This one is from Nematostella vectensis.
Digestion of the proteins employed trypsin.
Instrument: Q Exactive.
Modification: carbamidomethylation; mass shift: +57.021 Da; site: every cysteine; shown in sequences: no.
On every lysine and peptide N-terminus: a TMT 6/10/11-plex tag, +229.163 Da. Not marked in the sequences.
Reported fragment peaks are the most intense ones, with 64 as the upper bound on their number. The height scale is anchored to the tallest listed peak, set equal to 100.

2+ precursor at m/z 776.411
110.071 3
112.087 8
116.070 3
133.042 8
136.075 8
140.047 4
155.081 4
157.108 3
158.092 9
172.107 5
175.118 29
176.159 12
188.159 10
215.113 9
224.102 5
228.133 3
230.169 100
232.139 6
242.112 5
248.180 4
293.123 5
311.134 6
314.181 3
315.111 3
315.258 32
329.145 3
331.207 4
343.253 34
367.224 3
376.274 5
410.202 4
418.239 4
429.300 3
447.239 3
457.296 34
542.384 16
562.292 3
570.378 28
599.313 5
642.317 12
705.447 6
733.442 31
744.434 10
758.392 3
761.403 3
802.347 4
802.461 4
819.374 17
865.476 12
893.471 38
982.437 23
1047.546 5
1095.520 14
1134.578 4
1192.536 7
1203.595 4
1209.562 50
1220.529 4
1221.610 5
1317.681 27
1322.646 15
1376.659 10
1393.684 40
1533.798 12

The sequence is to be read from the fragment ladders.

The precursor at m/z 776.411, charge 2+, has a neutral mass of 1550.807 Da.

y ions read from the C-terminal end; the starting point is water plus a proton (19.018):
y1 175.118: +156.100 = R
y2 232.139: +57.021 = G
y3 331.207: +99.068 = V
y4 418.239: +87.032 = S
y6 562.292: +144.053 = a gap that fits G + S (order open)
y8 819.374: +257.082 = a gap that fits C(+57.02) + P, or E + Q (order open)
y9 982.437: +163.063 = Y
y10 1095.520: +113.083 = L/I
y11 1209.562: +114.042 = N
How far from the last y ion to MH+? 342.25 = L/I with the terminal +229.16

We read the b series from the N-terminus, starting from a proton (1.007):
b1 343.253: +342.246 = L/I with the terminal +229.16
b2 457.296: +114.043 = N
b3 570.378: +113.082 = L/I
b4 733.442: +163.064 = Y
b5 893.471: +160.029 = C(+57.02)
b7 1047.546: +154.075 = a gap that fits G + P (order open)
b8 1134.578: +87.032 = S
b9 1221.610: +87.032 = S
Gap from the last b ion to MH+ - H2O: 312.19 = maybe R + R

Across the two ladders, b 893.471 to the complement of y 562.292: 97.06 = P
Across the two ladders, b 1047.546 to the complement of y 562.292: 57.02 = G

The peptide assignment is INLYCPGSSVGR, for which the calculated mass is 1550.808 Da. Caveat: nothing in these steps tells L from I.

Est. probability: 0.99
Fragment annotation:
- 230.169: whole tag
- 1209.562: y11
- 893.471: b5
- 343.253: b1
- 457.296: b2
- 315.258: a1
- 733.442: b4
- 175.118: y1
- 570.378: b3
- 982.437: y9
- 819.374: y8
- 542.384: a3
- 1095.520: y10
- 642.317: y7-NH3
- 865.476: a5
- 158.092: y1-NH3
- 215.113: y2-NH3
- 133.042: imm C(cam)
- 112.087: imm R-NH3
- 136.075: imm Y
- 1192.536: y11-NH3
- 705.447: a4
- 232.139: y2
- 1221.610: b9
- 242.112: int. PGS
- 1047.546: b7
- 224.102: int. PGS-H2O
- 331.207: y3
- 802.347: y8-NH3
- 1203.595: b9-H2O
- 1134.578: b8
- 155.081: int. PG
- 418.239: y4
- 429.300: a2
- 315.111: int. CPG
- 562.292: y6
- 314.181: y3-NH3
- 329.145: int. PGSS
- 228.133: int. NL
- 157.108: y1-H2O